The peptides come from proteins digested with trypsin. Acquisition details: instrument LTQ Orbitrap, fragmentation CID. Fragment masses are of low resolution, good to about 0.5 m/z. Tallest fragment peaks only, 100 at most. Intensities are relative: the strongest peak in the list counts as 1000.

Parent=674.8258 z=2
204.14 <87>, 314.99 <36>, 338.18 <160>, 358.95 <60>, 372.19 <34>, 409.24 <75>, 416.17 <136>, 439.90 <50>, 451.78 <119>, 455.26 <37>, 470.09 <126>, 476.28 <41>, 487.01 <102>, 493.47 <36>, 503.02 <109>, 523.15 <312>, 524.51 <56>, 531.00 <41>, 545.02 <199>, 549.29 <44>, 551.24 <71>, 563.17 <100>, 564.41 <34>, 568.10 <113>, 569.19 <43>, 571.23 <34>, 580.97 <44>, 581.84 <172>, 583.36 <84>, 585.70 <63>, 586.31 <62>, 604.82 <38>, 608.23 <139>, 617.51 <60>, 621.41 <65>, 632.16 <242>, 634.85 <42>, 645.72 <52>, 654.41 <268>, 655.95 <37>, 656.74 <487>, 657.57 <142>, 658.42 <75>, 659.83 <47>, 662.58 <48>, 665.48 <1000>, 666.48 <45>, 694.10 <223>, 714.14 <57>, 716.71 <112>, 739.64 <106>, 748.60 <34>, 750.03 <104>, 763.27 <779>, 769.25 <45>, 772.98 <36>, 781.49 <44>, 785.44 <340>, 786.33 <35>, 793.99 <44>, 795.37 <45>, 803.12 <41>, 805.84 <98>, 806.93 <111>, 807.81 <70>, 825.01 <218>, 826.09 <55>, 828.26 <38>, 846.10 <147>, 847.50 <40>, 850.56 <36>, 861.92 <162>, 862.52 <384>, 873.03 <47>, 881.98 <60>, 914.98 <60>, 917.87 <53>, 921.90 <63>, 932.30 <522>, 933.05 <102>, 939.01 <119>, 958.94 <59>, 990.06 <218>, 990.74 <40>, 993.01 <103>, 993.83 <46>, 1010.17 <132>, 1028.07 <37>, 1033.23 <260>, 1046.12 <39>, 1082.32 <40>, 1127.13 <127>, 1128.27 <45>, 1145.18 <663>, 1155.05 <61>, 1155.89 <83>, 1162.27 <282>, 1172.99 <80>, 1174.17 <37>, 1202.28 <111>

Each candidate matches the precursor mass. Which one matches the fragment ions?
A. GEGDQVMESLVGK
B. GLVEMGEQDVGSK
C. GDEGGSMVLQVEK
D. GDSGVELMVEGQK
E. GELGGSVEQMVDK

Option A: GEGDQVMESLVGK. Ion matches (b and y): 17 for A, 3 for B, 8 for C, 5 for D and 3 for E.

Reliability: 99%
Labelled peaks:
| m/z | ion |
|---|---|
| 665.48 | p-H2O++ |
| 763.27 | y7 |
| 1145.18 | b11 |
| 862.52 | y8 |
| 1162.27 | y11 |
| 632.16 | y6 |
| 581.84 | y11++ |
| 846.10 | b8 |
| 416.17 | y4 |
| 470.09 | b5-NH3 |
| 568.10 | b6-H2O |
| 1202.28 | b12 |
| 503.02 | y5 |
| 933.05 | b9 |
| 487.01 | b5 |
| 204.14 | y2 |
| 358.95 | b4 |
| 569.19 | b6-H2O 13C |
| 1046.12 | b10 |
| 828.26 | b8-H2O |